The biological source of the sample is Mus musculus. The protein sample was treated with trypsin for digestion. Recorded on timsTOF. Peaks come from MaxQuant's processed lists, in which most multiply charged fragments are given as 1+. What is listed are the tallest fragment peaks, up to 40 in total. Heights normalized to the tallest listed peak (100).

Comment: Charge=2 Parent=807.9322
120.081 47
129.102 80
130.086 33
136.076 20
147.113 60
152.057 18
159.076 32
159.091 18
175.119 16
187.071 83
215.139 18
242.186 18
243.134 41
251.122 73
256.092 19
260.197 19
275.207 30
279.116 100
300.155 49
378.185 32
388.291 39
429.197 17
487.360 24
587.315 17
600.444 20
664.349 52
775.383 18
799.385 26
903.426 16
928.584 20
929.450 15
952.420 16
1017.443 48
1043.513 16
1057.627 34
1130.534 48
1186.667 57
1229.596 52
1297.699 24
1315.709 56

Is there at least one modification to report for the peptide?
None.

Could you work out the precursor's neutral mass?
1613.850 Da, where the mass equals 2 times (m/z − 1.00728).

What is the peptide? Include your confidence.
DALEEEDNVLVLKK
Confidence: 0.99

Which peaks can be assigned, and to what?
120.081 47 ?
129.102 80 y1-H2O
130.086 33 y1-NH3
136.076 20 ?
147.113 60 y1
152.057 18 ?
159.076 32 a2
159.091 18 ?
175.119 16 ?
187.071 83 b2
215.139 18 internal LE-CO
242.186 18 internal LK
243.134 41 internal LE
251.122 73 ?
256.092 19 ?
260.197 19 ?
275.207 30 y2
279.116 100 ?
300.155 49 b3
378.185 32 ?
388.291 39 y3
429.197 17 b4
487.360 24 y4
587.315 17 ?
600.444 20 y5
664.349 52 ?
775.383 18 ?
799.385 26 ?
903.426 16 ?
928.584 20 y8
929.450 15 ?
952.420 16 ?
1017.443 48 ?
1043.513 16 ?
1057.627 34 y9
1130.534 48 ?
1186.667 57 y10
1229.596 52 ?
1297.699 24 y11-H2O
1315.709 56 y11

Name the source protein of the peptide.
Protein disulfide-isomerase (P4hb, P09103), residues 20 to 33.

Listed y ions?
y1, y2, y3, y4, y5, y8, y9, y10 and y11.

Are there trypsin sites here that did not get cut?
1; cleavage was missed after K13.